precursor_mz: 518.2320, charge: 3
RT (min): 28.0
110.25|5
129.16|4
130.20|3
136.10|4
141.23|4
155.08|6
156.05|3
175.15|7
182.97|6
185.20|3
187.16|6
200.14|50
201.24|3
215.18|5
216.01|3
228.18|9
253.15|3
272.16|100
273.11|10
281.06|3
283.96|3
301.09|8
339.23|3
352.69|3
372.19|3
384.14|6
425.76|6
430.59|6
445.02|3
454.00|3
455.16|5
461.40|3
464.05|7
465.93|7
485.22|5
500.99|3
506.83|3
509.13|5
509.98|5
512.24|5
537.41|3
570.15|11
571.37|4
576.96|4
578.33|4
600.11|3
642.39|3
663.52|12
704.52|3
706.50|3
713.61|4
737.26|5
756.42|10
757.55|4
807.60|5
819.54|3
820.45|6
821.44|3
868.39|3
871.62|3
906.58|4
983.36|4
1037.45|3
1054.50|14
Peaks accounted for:
y1	175.15
y2	272.16
y7	756.42
y10++	570.15
y12++	663.52
b2	228.18
a2	200.14
imm(H)	110.25
y7 isotope	757.55
First choice: NIADMHDPSQGDPR (prob. 0.90)
PTMs: none
Calculated monoisotopic mass: 1551.6736 Da
Precursor mass error: +0.4 ppm
Matched intensity: 46%
Bond coverage: 5 of 13
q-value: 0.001
Taxon: Methylorubrum extorquens
Observed mass: 1551.674 Da
Residues the ladder does not order: N1-I2, A3-D4, M5-D7, P8-D12

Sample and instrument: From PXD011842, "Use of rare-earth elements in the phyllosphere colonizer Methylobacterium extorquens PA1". The sample is from Methylorubrum extorquens PA1. Recorded for this sample: strain: PA1; material: bacterial cells; setting: in planta (Arabidopsis thaliana phyllosphere). Enzyme: trypsin. Spectra were recorded on Orbitrap Fusion using HCD fragmentation. Fragment masses are of low resolution, good to about 0.5 m/z.